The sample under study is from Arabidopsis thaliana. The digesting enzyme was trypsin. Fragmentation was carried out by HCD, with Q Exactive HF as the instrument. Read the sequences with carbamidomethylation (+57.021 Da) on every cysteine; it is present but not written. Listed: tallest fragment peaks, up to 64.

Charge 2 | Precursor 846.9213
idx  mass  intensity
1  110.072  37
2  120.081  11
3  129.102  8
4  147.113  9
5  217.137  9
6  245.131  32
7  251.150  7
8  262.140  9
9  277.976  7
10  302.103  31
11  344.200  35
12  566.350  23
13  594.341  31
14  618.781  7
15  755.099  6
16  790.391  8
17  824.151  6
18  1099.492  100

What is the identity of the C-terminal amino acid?
K, lysine.

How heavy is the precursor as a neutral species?
From (m/z − 1.00728) × 2 we get 1691.828 Da.

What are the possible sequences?
IMVLHPEYVSDFDK (firm, 99%)

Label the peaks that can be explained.
y(1) +K at 147.113; y(2) +D at 262.140; y(9) at 1099.492; y(10)^2 +H at 618.781; b(2) +IM at 245.131; b(3) +V at 344.200; b(5) +LH at 594.341; y(1)-H2O at 129.102; a(2) at 217.137; a(5) at 566.350; internal LH at 251.150; imm(H) at 110.072; imm(F) at 120.081